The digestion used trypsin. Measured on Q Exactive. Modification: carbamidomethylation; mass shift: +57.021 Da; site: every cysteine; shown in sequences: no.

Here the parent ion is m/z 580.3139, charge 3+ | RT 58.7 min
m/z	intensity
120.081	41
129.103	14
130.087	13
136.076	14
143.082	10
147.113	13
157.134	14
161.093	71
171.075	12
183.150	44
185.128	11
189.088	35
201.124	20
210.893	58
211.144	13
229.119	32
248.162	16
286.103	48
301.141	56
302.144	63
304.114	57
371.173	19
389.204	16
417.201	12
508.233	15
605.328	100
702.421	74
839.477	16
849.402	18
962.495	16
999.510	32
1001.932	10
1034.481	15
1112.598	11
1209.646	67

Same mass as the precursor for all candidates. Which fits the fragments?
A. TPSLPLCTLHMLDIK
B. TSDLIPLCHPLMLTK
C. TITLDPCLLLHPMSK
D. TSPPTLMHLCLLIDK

B; TSDLIPLCHPLMLTK. Matches (b and y ions) = 1 for A, 11 for B, 1 for C and 2 for D.

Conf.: 0.99
Peak identities: y1 (147.11); y2 (248.16); y6 (702.42); y7 (839.48); y8 (999.51); y9 (1112.60); y10 (1209.65); y10^2 (605.33); b2 (189.09); b3 (304.11); b4 (417.20); y1-H2O (129.10); y1-NH3 (130.09); b2-H2O (171.08); b3-H2O (286.10); a2 (161.09); a4 (389.20); int IP-CO (183.15); int DL-CO (201.12); int IP (211.14); int DL (229.12); int PLC (371.17); int PLCH (508.23)